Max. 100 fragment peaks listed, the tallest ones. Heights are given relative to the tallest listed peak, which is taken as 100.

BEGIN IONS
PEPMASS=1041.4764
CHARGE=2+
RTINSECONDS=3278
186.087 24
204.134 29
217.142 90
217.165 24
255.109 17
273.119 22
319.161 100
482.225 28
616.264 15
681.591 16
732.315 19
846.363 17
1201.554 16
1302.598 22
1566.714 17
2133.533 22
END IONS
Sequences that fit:
1) GQSATATYTNLQNSYYN[+0.9840]GK (confidence 99%)
Mods: deamidation on N17
Molecular formula: C89H132N24O34
Calculated mass: 2080.9338 Da
Mass error: +2.1 ppm
Bonds covered: 10 of 18
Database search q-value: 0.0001
Precursor neutral mass: 2080.938 Da
Fragment assignments: 204.134 (y2) | 319.161 (y3) | 482.225 (y4) | 732.315 (y6) | 846.363 (y7) | 1201.554 (y10) | 1302.598 (y11) | 1566.714 (y13) | 186.087 (b2) | 273.119 (b3) | 255.109 (b3-H2O)

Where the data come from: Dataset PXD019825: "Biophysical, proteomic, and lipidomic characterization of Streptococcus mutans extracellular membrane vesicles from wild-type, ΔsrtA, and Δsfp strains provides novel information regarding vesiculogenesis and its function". The sample is from Streptococcus mutans serotype C. Experimental condition: material: cytoplasmic membrane; medium: Terleckyj defined medium; genotype: srtA deletion. The protein sample was treated with trypsin for digestion. Data acquired on Q Exactive HF.